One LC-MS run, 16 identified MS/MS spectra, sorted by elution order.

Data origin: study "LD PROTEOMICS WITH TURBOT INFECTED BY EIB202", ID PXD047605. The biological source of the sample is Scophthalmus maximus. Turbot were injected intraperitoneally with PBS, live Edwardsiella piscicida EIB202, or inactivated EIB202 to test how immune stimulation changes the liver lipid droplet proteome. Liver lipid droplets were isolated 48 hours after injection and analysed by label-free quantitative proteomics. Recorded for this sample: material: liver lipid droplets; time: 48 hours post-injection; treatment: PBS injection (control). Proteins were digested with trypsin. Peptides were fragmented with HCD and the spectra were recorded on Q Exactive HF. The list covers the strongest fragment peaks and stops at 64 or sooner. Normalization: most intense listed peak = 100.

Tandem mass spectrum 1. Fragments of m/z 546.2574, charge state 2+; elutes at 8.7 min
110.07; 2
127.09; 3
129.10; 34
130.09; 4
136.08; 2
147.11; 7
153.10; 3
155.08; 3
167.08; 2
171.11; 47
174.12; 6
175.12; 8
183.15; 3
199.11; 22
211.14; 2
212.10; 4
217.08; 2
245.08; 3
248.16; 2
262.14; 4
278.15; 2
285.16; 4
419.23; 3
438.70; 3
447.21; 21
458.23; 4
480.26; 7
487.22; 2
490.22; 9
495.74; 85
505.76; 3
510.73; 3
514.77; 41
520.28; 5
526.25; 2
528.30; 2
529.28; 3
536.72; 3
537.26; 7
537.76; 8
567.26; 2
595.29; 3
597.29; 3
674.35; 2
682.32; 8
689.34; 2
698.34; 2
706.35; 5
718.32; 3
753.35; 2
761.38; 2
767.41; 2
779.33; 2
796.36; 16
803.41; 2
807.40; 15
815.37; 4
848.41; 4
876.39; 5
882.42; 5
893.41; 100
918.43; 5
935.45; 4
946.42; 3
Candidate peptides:
- TPPNSDFTGR | near certain
PTMs: none
Theoretical neutral mass: 1090.5043 Da
Labelled peaks: a2 = 171.11, y1 = 175.12, b2 = 199.11, int(PN) = 212.10, b3-H2O = 278.15, y8-NH3++ = 438.70, y8++ = 447.21, y4 = 480.26, y9-NH3++ = 487.22, y9++ = 495.74, prec-H2O++ = 537.26, prec-H2O++ 13C = 537.76, y5 = 595.29, y6 = 682.32, y7-NH3 = 779.33, y7 = 796.36, y8-NH3 = 876.39, y8 = 893.41

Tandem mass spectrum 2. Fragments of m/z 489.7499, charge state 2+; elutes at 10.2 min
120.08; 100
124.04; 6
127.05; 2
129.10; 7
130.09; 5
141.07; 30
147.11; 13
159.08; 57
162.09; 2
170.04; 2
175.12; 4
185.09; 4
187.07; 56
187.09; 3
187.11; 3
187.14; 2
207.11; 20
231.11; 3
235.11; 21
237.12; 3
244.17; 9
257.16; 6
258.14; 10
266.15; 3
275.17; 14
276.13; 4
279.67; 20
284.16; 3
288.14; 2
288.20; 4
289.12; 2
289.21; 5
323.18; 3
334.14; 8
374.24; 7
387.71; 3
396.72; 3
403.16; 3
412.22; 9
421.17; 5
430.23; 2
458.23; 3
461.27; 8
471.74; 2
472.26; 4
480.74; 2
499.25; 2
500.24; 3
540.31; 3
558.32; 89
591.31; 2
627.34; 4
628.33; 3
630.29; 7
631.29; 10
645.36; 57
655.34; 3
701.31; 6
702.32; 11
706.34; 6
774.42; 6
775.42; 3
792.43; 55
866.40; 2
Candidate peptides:
- GEFSPSVQK | near certain
PTMs: none
Theoretical neutral mass: 977.4818 Da
Labelled peaks: imm(F) = 120.08, y1-H2O = 129.10, y1-NH3 = 130.09, y1 = 147.11, a2 = 159.08, int(SP) = 185.09, b2 = 187.07, int(SV) = 187.11, int(FS-CO) = 207.11, int(FS) = 235.11, y2-H2O = 257.16, y2-NH3 = 258.14, int(PSV-H2O) = 266.15, y2 = 275.17, y5++ = 279.67, int(PSV) = 284.16, y6++ = 323.18, b3 = 334.14, y3 = 374.24, y7-H2O++ = 387.71, y7++ = 396.72, b4-H2O = 403.16, int(PSVQ) = 412.22, b4 = 421.17, y4 = 461.27, prec-H2O++ = 480.74, y5-H2O = 540.31, y5 = 558.32, y6-H2O = 627.34, y6-NH3 = 628.33, y6 = 645.36, y7 = 792.43

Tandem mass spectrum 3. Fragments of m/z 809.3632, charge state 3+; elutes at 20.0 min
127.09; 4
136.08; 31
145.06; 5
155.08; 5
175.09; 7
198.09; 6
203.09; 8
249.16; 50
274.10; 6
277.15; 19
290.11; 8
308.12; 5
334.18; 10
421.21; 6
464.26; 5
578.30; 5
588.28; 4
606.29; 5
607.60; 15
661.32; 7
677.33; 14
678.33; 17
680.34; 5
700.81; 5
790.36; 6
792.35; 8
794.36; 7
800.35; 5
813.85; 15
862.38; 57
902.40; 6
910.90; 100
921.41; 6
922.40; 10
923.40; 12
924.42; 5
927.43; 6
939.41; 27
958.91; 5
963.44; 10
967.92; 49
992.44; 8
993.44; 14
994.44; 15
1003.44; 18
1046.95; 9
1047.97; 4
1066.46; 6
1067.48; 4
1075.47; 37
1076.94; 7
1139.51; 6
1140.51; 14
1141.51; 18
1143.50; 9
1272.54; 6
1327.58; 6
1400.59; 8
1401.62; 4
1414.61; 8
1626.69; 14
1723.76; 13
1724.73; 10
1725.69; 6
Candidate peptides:
- LYGSAGGPPPEGAESEHEERDEL | near certain
PTMs: none
Theoretical neutral mass: 2425.0670 Da
Labelled peaks: int(GP-CO) = 127.09, imm(Y) = 136.08, int(GS) = 145.06, int(GP) = 155.08, a2 = 249.16, b2 = 277.15, int(YGS) = 308.12, b3 = 334.18, b4 = 421.21, b7-H2O = 588.28, b7 = 606.29, y5 = 661.32, y12++ = 700.81, y6 = 790.36, y14++ = 813.85, y15++ = 862.38, y16-NH3++ = 902.40, y16++ = 910.90, y7 = 927.43, y17++ = 939.41, y18-H2O++ = 958.91, y18++ = 967.92, y19-H2O++ = 994.44, y19++ = 1003.44, y20++ = 1046.95, y21-H2O++ = 1066.46, y21++ = 1075.47, y9 = 1143.50, y10 = 1272.54, y12 = 1400.59, y14 = 1626.69, y15 = 1723.76
Probable co-eluting peptide: MASGEFAEDPC(+57.02)SSVK [z=2] - b2 = 203.09, b3 = 290.11, y6 = 677.33, y8 = 921.41, y9 = 992.44, y10 = 1139.51

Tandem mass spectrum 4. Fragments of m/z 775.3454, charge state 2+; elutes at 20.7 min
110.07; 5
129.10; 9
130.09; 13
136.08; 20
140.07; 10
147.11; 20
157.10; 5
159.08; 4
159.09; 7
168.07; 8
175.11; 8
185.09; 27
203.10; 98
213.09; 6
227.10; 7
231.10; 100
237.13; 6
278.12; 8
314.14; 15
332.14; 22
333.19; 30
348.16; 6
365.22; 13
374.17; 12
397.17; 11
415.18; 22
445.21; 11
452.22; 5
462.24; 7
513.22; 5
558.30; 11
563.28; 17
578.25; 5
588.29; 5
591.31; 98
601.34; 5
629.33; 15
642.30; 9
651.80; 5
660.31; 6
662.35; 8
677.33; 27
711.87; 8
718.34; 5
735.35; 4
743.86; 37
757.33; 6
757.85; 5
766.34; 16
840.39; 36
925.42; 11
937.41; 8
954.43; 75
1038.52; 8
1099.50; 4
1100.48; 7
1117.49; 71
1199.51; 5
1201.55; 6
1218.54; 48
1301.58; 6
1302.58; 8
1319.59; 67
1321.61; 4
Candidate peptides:
- TETTYNYNTEWK | near certain
PTMs: none
Theoretical neutral mass: 1548.6733 Da
Labelled peaks: y1-H2O = 129.10, y1-NH3 = 130.09, imm(Y) = 136.08, y1 = 147.11, imm(W) = 159.09, a2 = 203.10, b2-H2O = 213.09, b2 = 231.10, int(YN) = 278.12, b3-H2O = 314.14, b3 = 332.14, y2 = 333.19, b4-H2O = 415.18, y3-NH3 = 445.21, y3 = 462.24, y4 = 563.28, b5-H2O = 578.25, y5 = 677.33, prec-H2O++ = 766.34, y6 = 840.39, y7-NH3 = 937.41, y7 = 954.43, y8-NH3 = 1100.48, y8 = 1117.49, y9 = 1218.54, y10-H2O = 1301.58, y10-NH3 = 1302.58, y10 = 1319.59

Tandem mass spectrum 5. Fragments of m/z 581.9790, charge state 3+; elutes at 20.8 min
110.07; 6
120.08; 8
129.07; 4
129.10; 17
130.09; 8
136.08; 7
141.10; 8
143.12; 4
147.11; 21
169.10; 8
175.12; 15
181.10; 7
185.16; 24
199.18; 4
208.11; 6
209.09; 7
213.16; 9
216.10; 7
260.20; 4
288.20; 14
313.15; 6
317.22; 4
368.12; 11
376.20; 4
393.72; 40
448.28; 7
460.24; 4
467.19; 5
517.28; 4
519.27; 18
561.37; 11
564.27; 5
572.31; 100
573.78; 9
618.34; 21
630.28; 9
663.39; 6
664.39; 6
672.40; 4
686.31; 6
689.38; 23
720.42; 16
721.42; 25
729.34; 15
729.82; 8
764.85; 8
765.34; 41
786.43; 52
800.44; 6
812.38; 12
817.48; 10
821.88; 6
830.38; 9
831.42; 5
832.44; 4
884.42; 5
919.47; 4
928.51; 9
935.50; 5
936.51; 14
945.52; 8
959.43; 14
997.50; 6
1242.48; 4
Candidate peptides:
- EKENQGLQQQLSTLK | very likely
PTMs: none
Theoretical neutral mass: 1742.9163 Da
Labelled peaks: y1-H2O = 129.10, y1-NH3 = 130.09, y1 = 147.11, y2 = 260.20, y4 = 448.28, y5 = 561.37, y6-NH3 = 672.40, b6 = 686.31, y7-NH3 = 800.44, y7 = 817.48, y8-NH3 = 928.51, y8 = 945.52
Probable co-eluting peptide: AGEKEDVTEPAVC(+57.02)ALR [z=3] - b2 = 129.07, y1 = 175.12, y2 = 288.20, y4 = 519.27, y5 = 618.34, b6 = 630.28, y6 = 689.38, b7 = 729.34, y7 = 786.43, b9 = 959.43

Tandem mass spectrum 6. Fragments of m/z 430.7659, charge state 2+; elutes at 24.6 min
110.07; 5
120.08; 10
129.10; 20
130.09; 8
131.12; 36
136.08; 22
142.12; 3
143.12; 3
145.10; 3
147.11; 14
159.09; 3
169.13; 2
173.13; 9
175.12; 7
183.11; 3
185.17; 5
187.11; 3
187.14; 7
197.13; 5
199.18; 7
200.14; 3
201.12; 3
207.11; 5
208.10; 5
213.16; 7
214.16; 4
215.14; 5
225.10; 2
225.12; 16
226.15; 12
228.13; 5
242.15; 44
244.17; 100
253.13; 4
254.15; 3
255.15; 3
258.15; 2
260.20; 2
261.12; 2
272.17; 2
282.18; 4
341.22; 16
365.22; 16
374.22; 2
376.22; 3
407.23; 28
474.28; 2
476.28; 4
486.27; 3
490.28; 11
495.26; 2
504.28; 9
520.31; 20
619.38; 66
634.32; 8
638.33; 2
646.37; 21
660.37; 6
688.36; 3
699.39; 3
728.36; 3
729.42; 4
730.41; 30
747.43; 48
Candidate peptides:
- IQVLYPK | near certain
PTMs: none
Theoretical neutral mass: 859.5167 Da
Labelled peaks: y1-H2O = 129.10, y1-NH3 = 130.09, imm(Y) = 136.08, y1 = 147.11, int(VL-CO) = 185.17, int(QV-CO) = 200.14, int(VL) = 213.16, a2 = 214.16, b2-NH3 = 225.12, y2-H2O = 226.15, int(QV) = 228.13, b2 = 242.15, y2 = 244.17, int(YP) = 261.12, b3 = 341.22, y6++ = 374.22, int(VLY) = 376.22, y3 = 407.23, int(QVLY) = 504.28, y4 = 520.31, y5 = 619.38, y6-NH3 = 730.41, y6 = 747.43

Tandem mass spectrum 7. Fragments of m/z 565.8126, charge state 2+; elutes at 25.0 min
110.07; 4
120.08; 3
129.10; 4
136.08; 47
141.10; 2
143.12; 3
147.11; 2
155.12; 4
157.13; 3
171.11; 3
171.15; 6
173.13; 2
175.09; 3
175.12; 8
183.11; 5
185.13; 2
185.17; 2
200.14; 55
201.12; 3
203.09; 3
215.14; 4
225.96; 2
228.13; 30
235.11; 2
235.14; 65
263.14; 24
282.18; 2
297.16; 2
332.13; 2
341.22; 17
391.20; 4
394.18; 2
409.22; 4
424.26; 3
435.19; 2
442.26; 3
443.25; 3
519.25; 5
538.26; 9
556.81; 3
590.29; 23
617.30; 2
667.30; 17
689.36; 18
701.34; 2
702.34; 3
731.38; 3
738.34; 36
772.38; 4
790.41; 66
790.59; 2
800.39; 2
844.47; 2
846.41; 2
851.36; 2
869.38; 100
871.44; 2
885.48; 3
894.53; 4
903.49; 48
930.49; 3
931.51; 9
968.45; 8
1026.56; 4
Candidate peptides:
- NLLTVAQSER | near certain
PTMs: none
Theoretical neutral mass: 1129.6091 Da
Labelled peaks: int(VA-CO) = 143.12, int(VA) = 171.11, int(TV-CO) = 173.13, y1 = 175.12, int(TV-H2O) = 183.11, a2 = 200.14, int(TV) = 201.12, int(LT) = 215.14, b2 = 228.13, b3 = 341.22, y3 = 391.20, b4-H2O = 424.26, b4 = 442.26, y8-H2O++ = 443.25, y4 = 519.25, prec-H2O++ = 556.81, y5 = 590.29, y6 = 689.36, y7 = 790.41, y8-H2O = 885.48, y8 = 903.49
Probable co-eluting peptide: YVMAEEFSR [z=2] - b2 = 263.14, b3 = 394.18, y3 = 409.22, y4 = 538.26, y5 = 667.30, y6 = 738.34, y7 = 869.38, y8 = 968.45

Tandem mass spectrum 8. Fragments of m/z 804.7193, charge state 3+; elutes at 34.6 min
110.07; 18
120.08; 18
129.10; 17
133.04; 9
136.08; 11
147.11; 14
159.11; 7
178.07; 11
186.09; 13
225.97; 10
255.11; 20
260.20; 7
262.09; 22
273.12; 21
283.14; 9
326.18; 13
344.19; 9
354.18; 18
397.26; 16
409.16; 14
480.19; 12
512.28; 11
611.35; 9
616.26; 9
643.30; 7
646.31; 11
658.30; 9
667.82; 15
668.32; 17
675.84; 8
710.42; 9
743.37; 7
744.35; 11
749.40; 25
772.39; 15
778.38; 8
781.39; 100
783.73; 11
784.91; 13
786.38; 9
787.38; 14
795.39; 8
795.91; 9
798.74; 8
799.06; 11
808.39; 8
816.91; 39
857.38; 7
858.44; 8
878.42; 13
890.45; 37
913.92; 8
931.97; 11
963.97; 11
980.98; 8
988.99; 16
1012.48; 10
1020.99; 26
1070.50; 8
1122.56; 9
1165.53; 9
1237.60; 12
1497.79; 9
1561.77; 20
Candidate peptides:
- GGASVNM(+15.99)FAPNIDQM(+15.99)HVVDHLK | near certain
PTMs: oxidation on M7 and oxidation on M15
Theoretical neutral mass: 2411.1362 Da
Labelled peaks: imm(H) = 110.07, imm(F) = 120.08, y1-H2O = 129.10, y1 = 147.11, b3 = 186.09, b4-H2O = 255.11, y2 = 260.20, int(NM(+15.99)) = 262.09, b4 = 273.12, int(APN) = 283.14, b5-H2O = 354.18, y3 = 397.26, int(NM(+15.99)F) = 409.16, int(NM(+15.99)FA) = 480.19, y4 = 512.28, y5 = 611.35, y11++ = 675.84, y6 = 710.42, y13-CH4SO++ = 749.40, y13-H2O++ = 772.39, y13++ = 781.39, y14-CH4SO++ = 784.91, prec-NH3+++ = 799.06, y14-NH3++ = 808.39, y14++ = 816.91, y15++ = 890.45, y16-CH4SO++ = 931.97, y16++ = 963.97, y17-CH4SO++ = 988.99, y17-NH3++ = 1012.48, y17++ = 1020.99, y18++ = 1070.50, y9 = 1122.56, y10 = 1237.60, y13 = 1561.77

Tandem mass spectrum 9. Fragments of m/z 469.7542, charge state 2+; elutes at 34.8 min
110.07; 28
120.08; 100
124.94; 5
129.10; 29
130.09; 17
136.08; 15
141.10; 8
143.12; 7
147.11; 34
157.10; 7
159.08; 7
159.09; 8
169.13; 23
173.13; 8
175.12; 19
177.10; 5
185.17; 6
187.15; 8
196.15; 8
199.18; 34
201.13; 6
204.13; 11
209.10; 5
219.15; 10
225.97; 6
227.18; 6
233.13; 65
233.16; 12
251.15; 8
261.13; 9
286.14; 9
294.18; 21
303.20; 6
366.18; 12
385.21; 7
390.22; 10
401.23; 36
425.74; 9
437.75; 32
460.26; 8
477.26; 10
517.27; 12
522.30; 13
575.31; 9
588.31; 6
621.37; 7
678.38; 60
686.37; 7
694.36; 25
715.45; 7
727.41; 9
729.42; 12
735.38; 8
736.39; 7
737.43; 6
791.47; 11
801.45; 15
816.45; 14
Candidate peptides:
- M(+15.99)LGVEVFK | near certain
PTMs: oxidation on M1
Theoretical neutral mass: 937.4943 Da
Labelled peaks: imm(F) = 120.08, y1-H2O = 129.10, y1-NH3 = 130.09, y1 = 147.11, a2 = 233.13, b2 = 261.13, int(GVE) = 286.14, y2 = 294.18, int(GVEV) = 385.21, prec-CH4SO++ = 437.75, y4 = 522.30, y5 = 621.37, y6 = 678.38, y7 = 791.47

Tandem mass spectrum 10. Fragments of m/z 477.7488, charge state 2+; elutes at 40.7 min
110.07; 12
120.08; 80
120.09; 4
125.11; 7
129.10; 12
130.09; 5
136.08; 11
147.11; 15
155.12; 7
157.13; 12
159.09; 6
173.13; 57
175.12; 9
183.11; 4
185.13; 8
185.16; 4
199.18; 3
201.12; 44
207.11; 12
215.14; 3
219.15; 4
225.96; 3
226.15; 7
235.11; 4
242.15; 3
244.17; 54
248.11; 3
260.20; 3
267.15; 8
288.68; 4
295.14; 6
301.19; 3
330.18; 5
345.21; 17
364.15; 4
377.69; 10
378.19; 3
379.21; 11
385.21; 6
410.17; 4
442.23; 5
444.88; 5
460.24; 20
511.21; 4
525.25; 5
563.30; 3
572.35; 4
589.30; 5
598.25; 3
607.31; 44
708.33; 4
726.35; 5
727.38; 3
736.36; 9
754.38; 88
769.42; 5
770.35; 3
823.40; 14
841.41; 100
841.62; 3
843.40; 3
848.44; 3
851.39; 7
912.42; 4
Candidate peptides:
- LSFFDTPK | near certain
PTMs: none
Theoretical neutral mass: 953.4858 Da
Labelled peaks: imm(F) = 120.08, y1-H2O = 129.10, y1-NH3 = 130.09, y1 = 147.11, a2 = 173.13, b2-H2O = 183.11, b2 = 201.12, int(SF-CO) = 207.11, y2-H2O = 226.15, int(SF) = 235.11, y2 = 244.17, int(FF-CO) = 267.15, int(FF) = 295.14, b3-H2O = 330.18, y3 = 345.21, int(FDT) = 364.15, y6++ = 377.69, int(FFD) = 410.17, y4-H2O = 442.23, y4 = 460.24, int(FFDT) = 511.21, y5-H2O = 589.30, y5 = 607.31, y6-H2O = 736.36, y6 = 754.38, y7-H2O = 823.40, y7 = 841.41

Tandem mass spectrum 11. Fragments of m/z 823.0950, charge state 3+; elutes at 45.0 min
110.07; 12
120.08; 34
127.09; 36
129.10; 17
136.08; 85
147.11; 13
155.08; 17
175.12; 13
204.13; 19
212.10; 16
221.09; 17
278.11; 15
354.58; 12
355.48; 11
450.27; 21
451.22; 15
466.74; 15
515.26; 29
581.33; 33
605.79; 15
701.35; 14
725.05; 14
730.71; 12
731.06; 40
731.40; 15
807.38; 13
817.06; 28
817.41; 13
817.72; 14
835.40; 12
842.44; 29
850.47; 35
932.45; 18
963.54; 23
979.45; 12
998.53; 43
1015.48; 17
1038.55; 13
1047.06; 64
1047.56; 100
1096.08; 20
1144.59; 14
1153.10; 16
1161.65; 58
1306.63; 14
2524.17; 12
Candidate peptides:
- YGGPPPVSAHSGAQPTIGTEIFVGK | very likely
PTMs: none
Theoretical neutral mass: 2466.2543 Da
Labelled peaks: imm(H) = 110.07, imm(F) = 120.08, int(GP-CO) = 127.09, y1-H2O = 129.10, imm(Y) = 136.08, y1 = 147.11, int(GP) = 155.08, y2 = 204.13, int(GGP) = 212.10, b2 = 221.09, b3 = 278.11, y4 = 450.27, y11++ = 581.33, prec-NH3+++ = 817.41, y8 = 850.47, y20++ = 998.53, y21-NH3++ = 1038.55, y21++ = 1047.06, y21++ 13C = 1047.56, y11 = 1161.65, b14 = 1306.63

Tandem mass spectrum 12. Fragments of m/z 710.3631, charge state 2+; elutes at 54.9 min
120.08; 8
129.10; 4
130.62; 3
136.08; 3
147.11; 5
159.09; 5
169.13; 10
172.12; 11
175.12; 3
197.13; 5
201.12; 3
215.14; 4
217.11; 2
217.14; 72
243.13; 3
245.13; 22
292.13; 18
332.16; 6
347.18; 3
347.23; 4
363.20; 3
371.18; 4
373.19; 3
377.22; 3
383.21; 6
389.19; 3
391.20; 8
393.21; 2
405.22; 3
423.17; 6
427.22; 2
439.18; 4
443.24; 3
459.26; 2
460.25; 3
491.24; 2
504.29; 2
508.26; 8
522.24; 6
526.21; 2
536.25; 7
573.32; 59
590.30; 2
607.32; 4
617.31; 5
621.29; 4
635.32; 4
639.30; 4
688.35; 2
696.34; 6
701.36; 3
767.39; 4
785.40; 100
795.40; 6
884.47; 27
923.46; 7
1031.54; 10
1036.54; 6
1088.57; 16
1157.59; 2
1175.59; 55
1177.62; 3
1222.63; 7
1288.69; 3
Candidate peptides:
- MLSGFVPDPESLK | near certain
PTMs: none
Theoretical neutral mass: 1418.7116 Da
Labelled peaks: imm(F) = 120.08, y1-H2O = 129.10, y1 = 147.11, int(VP-CO) = 169.13, int(VP) = 197.13, int(LS) = 201.12, a2 = 217.14, b2 = 245.13, int(SGF) = 292.13, b3 = 332.16, y3 = 347.23, b4-H2O = 371.18, b4 = 389.19, int(SGFV) = 391.20, y7++ = 393.21, int(LSGF) = 405.22, int(PESL) = 427.22, int(PDPE) = 439.18, a5 = 508.26, int(PDPES) = 526.21, b5 = 536.25, y5 = 573.32, a6 = 607.32, b6-H2O = 617.31, b6 = 635.32, int(PDPESL) = 639.30, y6 = 688.35, prec-H2O++ = 701.36, y7-H2O = 767.39, y7 = 785.40, y8 = 884.47, y9 = 1031.54, y10 = 1088.57, y11-H2O = 1157.59, y11 = 1175.59, y12 = 1288.69

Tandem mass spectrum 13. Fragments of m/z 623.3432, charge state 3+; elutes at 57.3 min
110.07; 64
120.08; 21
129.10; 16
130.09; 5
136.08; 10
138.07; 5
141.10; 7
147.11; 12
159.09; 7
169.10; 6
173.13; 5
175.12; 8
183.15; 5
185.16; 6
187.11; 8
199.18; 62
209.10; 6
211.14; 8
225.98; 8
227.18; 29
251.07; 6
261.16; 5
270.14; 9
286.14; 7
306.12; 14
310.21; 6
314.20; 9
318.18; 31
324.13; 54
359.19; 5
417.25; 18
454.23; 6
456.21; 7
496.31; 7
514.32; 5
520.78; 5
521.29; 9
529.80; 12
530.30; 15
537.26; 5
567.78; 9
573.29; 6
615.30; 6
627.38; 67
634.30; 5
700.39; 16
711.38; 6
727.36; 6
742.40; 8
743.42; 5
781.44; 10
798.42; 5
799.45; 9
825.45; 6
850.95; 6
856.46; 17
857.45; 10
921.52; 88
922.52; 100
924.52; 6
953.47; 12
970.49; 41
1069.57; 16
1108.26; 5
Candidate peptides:
- LITSVADVVNNDPLVGNK | near certain
PTMs: none
Theoretical neutral mass: 1867.0051 Da
Labelled peaks: y1-H2O = 129.10, y1-NH3 = 130.09, y1 = 147.11, a2 = 199.18, b2 = 227.18, y2 = 261.16, int(VAD) = 286.14, b3-H2O = 310.21, y6++ = 314.20, y3 = 318.18, int(TSVA) = 359.19, y4 = 417.25, b5-H2O = 496.31, b5 = 514.32, y6 = 627.38, b7 = 700.39, y7 = 742.40, b8-H2O = 781.44, b8 = 799.45, y8 = 856.46, y9-NH3 = 953.47, y9 = 970.49, y10 = 1069.57

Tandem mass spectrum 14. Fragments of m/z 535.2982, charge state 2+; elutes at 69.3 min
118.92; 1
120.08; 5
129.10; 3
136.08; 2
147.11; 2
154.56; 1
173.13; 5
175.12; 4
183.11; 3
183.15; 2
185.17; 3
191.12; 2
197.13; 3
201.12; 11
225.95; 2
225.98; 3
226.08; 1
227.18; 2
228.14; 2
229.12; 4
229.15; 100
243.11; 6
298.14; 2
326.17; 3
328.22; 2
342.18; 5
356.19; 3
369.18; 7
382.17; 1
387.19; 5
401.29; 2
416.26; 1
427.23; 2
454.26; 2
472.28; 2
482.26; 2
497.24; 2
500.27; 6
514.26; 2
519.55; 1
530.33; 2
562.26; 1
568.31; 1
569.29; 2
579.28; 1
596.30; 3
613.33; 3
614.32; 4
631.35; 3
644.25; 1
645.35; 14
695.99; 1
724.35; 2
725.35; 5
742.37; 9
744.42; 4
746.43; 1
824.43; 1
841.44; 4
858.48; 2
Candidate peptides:
- (-17.03)-QITVDELLR | very likely
PTMs: cyclisation to pyroglutamate on the N-terminus
Theoretical neutral mass: 1068.5815 Da
Labelled peaks: y1 = 175.12, a2 = 197.13, b3 = 326.17, y3 = 401.29, y4 = 530.33, y5 = 645.35, y6 = 744.42

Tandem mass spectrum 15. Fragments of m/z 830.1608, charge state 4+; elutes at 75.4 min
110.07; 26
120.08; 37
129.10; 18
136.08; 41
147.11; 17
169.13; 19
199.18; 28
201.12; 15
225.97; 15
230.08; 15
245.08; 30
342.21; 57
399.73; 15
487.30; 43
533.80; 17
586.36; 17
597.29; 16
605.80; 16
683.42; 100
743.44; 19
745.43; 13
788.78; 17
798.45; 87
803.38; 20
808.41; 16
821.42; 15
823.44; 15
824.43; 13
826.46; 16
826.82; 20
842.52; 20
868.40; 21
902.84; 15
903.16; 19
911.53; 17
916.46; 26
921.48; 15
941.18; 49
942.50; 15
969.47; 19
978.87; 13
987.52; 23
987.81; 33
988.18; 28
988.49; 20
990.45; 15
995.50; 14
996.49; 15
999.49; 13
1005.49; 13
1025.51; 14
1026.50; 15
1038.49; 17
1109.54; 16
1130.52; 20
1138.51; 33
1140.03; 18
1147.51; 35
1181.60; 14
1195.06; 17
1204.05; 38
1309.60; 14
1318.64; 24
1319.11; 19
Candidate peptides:
- EDISMENLHGQMAASVHEISNLIDPVAVAAR | very likely
PTMs: none
Theoretical neutral mass: 3316.6180 Da
Labelled peaks: imm(H) = 110.07, b2 = 245.08, y7++ = 342.21, y8++ = 399.73, y5 = 487.30, y6 = 586.36, y7 = 683.42, y8 = 798.45, y9 = 911.53, b21-H2O++ = 1138.51, b21++ = 1147.51, b22-H2O++ = 1195.06, b22++ = 1204.05, b24-NH3++ = 1309.60

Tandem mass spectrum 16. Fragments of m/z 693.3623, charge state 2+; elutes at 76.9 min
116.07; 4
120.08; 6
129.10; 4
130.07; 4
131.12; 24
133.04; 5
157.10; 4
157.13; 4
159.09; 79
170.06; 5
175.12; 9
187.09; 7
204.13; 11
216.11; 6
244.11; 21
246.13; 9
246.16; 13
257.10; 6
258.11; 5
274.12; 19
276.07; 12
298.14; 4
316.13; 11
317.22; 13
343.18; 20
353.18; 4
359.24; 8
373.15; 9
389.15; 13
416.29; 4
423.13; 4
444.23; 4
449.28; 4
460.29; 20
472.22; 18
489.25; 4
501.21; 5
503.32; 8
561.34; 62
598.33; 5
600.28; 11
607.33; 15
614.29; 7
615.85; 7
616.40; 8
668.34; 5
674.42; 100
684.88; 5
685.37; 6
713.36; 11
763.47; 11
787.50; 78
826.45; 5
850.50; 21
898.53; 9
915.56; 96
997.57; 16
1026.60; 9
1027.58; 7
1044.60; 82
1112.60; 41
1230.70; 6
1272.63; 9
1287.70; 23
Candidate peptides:
- LC(+57.02)DFSFLSVLGK | near certain
PTMs: carbamidomethylation on C2
Theoretical neutral mass: 1384.7061 Da
Labelled peaks: imm(F) = 120.08, y1-H2O = 129.10, imm(C(cam)) = 133.04, y2 = 204.13, a2 = 246.13, b2 = 274.12, y3 = 317.22, b3 = 389.15, y4 = 416.29, y5 = 503.32, y6 = 616.40, y7 = 763.47, y8 = 850.50, y9 = 997.57, y10 = 1112.60, y11 = 1272.63